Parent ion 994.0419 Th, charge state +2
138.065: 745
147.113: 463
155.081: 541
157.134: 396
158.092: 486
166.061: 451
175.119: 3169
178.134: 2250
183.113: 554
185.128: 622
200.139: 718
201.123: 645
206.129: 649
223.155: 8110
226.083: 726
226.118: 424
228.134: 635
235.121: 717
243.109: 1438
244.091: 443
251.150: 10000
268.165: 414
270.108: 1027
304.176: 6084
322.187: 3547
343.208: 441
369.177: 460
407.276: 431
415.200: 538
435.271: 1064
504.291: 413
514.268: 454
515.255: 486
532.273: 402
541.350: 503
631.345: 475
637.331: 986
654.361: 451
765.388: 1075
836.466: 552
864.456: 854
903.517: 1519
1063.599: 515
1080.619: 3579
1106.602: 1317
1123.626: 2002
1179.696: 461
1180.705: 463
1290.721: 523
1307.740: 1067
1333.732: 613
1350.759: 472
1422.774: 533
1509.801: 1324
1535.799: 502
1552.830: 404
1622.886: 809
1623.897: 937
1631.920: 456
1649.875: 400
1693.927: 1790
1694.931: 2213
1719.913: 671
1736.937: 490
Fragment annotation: 175.119 y1 +R | 1123.626 y9 | 1350.759 y11 +QV | 1736.937 y15 | 251.150 b2 +HL | 322.187 b3 +A | 435.271 b4 +L | 637.331 b6 +SD | 765.388 b7 +Q | 864.456 b8 +V | 158.092 y1-NH3 | 1106.602 y9-NH3 | 1333.732 y11-NH3 | 1719.913 y15-NH3 | 304.176 b3-H2O | 504.291 b5-H2O | 223.155 a2 | 407.276 a4 | 836.466 a8 | 157.134 int(LA-CO) | 183.113 int(LS-H2O) | 185.128 int(LA) | 200.139 int(QV-CO) | 201.123 int(LS) | 228.134 int(QV) | 244.091 int(DQ) | 532.273 int(PSFTV) | 631.345 int(PSFTVV)
Peptide call: HLALSDQVPSFTVVFK(carb)R
How sure: 30%
Measured neutral mass: 1986.069 Da

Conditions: The enzyme used for digestion was trypsin. Fragmented using HCD.